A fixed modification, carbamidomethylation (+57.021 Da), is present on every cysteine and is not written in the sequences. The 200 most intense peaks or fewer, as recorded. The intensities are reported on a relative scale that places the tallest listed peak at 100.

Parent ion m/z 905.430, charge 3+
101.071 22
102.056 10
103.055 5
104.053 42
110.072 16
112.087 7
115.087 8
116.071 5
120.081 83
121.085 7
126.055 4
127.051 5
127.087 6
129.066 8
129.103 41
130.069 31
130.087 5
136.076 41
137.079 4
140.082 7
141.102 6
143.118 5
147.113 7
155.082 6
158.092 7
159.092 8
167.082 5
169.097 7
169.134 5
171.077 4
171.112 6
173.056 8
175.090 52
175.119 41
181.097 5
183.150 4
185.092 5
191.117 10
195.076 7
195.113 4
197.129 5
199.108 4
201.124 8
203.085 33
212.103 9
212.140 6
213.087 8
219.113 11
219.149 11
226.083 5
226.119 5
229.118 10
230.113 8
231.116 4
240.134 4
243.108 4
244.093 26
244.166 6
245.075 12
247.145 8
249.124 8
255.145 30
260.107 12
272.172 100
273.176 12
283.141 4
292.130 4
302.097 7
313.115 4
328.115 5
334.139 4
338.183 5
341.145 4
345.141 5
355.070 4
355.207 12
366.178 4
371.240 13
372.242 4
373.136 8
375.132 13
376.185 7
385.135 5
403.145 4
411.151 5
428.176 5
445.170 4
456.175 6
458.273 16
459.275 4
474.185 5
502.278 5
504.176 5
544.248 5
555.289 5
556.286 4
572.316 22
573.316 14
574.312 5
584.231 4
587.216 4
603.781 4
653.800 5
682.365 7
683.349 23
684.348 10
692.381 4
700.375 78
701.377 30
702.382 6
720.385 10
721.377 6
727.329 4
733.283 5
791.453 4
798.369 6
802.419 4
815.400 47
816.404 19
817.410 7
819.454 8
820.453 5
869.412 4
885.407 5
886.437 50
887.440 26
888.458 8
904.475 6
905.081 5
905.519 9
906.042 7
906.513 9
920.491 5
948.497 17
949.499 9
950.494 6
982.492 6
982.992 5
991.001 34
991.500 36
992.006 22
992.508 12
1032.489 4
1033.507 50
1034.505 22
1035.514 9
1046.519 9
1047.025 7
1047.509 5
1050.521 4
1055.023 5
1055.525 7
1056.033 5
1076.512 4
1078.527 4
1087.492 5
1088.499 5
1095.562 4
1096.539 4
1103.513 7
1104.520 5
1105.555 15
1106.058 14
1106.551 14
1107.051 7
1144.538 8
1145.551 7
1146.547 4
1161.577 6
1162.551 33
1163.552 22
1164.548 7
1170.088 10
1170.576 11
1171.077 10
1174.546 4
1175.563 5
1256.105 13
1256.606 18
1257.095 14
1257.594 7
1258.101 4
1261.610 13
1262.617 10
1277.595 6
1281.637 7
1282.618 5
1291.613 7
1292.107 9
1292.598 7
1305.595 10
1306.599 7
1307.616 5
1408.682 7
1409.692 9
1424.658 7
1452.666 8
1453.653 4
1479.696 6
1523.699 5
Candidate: MAGDETQPTRFAFVEFADQNSVPR with an M+1 precursor - probable
Protein match: Splicing regulatory glutamine/lysine-rich protein 1 (SREK1, Q8WXA9)
Residues: 98-121
Taxon: Homo sapiens
Neutral mass: 2713.268 Da (M+1 peak)
Order not fixed by the main ion series: P8-R10, F11-A12
Assigned peaks: {"101.071": "Q immonium", "102.056": "E immonium", "104.053": "M immonium", "112.087": "R-NH3 immonium", "120.081": "F immonium", "121.085": "F immonium 13C", "129.066": "int(AG)", "158.092": "y1-NH3", "169.134": "int(VP-CO)", "171.112": "int(PT-CO)", "173.056": "int(GD)", "175.090": "a2", "175.119": "y1", "181.097": "int(PT-H2O)", "191.117": "int(FA-CO)", "197.129": "int(VP)", "199.108": "int(PT)", "201.124": "int(VE-CO)", "203.085": "b2", "212.103": "int(TQ-H2O)", "219.113": "int(FA)", "219.149": "int(FV-CO)", "226.119": "int(QP)", "229.118": "int(VE)", "230.113": "int(TQ)", "243.108": "int(QN)", "244.093": "int(DQ)", "245.075": "int(DE)", "247.145": "int(FV)", "255.145": "y2-NH3", "260.107": "b3", "272.172": "y2", "273.176": "y2 13C", "302.097": "int(GDE)", "334.139": "int(FAD)", "355.207": "int(PTR)", "371.240": "y3", "372.242": "y3 13C", "373.136": "int(AGDE)", "375.132": "b4", "376.185": "int(FVE)", "403.145": "int(GDET)", "445.170": "int(DQNS)", "458.273": "y4", "459.275": "y4 13C", "474.185": "int(DETQ)", "502.278": "int(PTRF)", "504.176": "b5", "544.248": "b10^2+", "555.289": "y5-NH3", "572.316": "y5", "573.316": "int(PTRFA)", "587.216": "b6-H2O", "682.365": "y6-H2O", "683.349": "y6-NH3", "684.348": "y6-NH3 13C", "700.375": "y6", "701.377": "y6 13C", "702.382": "y6 13C2", "720.385": "int(PTRFAF)", "733.283": "b7", "798.369": "y7-NH3", "815.400": "y7", "816.404": "y7 13C", "817.410": "y7 13C2", "869.412": "y8-NH3", "886.437": "y8", "887.440": "y8 13C", "982.492": "y17-NH3^2+", "982.992": "y17-NH3^2+ 13C", "991.001": "y17^2+", "991.500": "y17^2+ 13C", "992.006": "y17^2+ 13C2", "992.508": "y17^2+ 13C3", "1033.507": "y9", "1034.505": "y9 13C", "1035.514": "y9 13C2", "1046.519": "y18-NH3^2+", "1047.025": "y18-NH3^2+ 13C", "1055.023": "y18^2+", "1055.525": "y18^2+ 13C", "1056.033": "y18^2+ 13C2", "1087.492": "b10", "1088.499": "b10 13C", "1096.539": "y19-H2O^2+", "1105.555": "y19^2+", "1106.058": "y19^2+ 13C", "1106.551": "y19^2+ 13C2", "1107.051": "y19^2+ 13C3", "1144.538": "y10-H2O", "1145.551": "y10-H2O 13C", "1146.547": "y10-H2O 13C2", "1162.551": "y10", "1163.552": "y10 13C", "1164.548": "y10 13C2", "1256.105": "y22^2+", "1256.606": "y22^2+ 13C", "1261.610": "y11", "1262.617": "y11 13C", "1277.595": "a12", "1282.618": "y23-H2O^2+", "1291.613": "y23^2+", "1292.107": "y23^2+ 13C", "1292.598": "y23^2+ 13C2", "1305.595": "b12", "1306.599": "b12 13C", "1408.682": "y12", "1409.692": "y12 13C", "1424.658": "a13", "1452.666": "b13"}

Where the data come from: The sample under study is from Homo sapiens. Conditions of this sample: material: peripheral blood mononuclear cells; treatment: inflammatory stimulation plus dexamethasone; extract: nuclear proteins; method: Q Exactive LC-MS/MS. Peptides were generated by digestion with trypsin. Precursor fragmentation: HCD.